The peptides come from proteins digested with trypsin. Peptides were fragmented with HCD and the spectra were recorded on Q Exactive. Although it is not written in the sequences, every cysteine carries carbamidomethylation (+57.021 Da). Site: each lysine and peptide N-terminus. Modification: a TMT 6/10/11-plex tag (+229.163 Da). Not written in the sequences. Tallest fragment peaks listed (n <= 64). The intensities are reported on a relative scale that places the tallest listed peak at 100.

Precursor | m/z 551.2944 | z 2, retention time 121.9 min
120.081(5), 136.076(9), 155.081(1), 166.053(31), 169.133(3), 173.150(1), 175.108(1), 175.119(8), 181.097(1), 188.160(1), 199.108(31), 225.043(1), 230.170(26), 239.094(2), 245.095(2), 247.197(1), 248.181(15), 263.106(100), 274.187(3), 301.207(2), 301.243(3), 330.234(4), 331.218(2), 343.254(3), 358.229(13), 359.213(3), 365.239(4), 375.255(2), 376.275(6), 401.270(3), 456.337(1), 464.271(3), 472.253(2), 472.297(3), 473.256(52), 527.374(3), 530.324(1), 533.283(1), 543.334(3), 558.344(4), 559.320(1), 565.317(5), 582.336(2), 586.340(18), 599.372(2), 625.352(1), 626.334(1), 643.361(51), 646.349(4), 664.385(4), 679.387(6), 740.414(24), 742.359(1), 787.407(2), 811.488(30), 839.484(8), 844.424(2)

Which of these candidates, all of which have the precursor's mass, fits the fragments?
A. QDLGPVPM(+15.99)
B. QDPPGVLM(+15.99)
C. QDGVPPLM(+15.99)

Final answer: A, QDLGPVPM(+15.99). Matching b and y ions: 8 for A, 3 for B and 3 for C.

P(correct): 0.99
Fragment annotation: y1 = 166.053; y2 = 263.106; b1 = 358.229; b2 = 473.256; b3 = 586.340; b4 = 643.361; b5 = 740.414; b6 = 839.484; y2-CH4SO = 199.108; y2-H2O = 245.095; b4-H2O = 625.352; b4-NH3 = 626.334; a1 = 330.234; a3 = 558.344; a6 = 811.488; internal GP = 155.081; cleaved tag = 230.170